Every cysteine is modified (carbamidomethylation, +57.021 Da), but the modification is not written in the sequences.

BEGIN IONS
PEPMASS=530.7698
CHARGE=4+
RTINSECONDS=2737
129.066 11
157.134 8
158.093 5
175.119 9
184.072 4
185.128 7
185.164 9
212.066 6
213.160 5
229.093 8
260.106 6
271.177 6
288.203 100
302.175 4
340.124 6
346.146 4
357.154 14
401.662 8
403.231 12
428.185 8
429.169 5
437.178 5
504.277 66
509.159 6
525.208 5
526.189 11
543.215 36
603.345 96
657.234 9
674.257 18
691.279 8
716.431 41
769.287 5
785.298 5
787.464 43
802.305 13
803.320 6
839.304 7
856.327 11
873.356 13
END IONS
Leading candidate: QEFKNNQANMQALVTDLR 90%
Modifications: none | Calculated mass: 2119.0480 Da | Error: +1.0 ppm | Intensity explained: 69% | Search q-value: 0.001 | Protein match: Propionyl CoA carboxylase beta subunit (lpg1827, Q5ZUH1) | Observed mass: 2119.050 Da | Cleavage: one end was not made by the enzyme
Marked peaks:
* 157.134 = internal AL-28
* 158.093 = y1-17
* 175.119 = y1
* 185.128 = internal AL
* 185.164 = internal LV-28
* 213.160 = internal LV
* 229.093 = internal NN
* 260.106 = internal MQ
* 271.177 = y2-17
* 288.203 = y2
* 302.175 = y5^2
* 357.154 = internal NNQ
* 403.231 = y3
* 428.185 = internal NNQA
* 504.277 = y4
* 603.345 = y5
* 716.431 = y6
* 787.464 = y7

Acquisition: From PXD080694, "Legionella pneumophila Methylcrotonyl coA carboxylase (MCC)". The study covers Legionella pneumophila subsp. pneumophila and Legionella pneumophila subsp. pneumophila str. Philadelphia 1. Recorded for this sample: strain: Philadelphia 1 (ATCC 33152); extract: StrepXT affinity purification, SDS-PAGE gel band. The peptides come from proteins digested with trypsin. The instrument in this experiment was Orbitrap Exploris 240.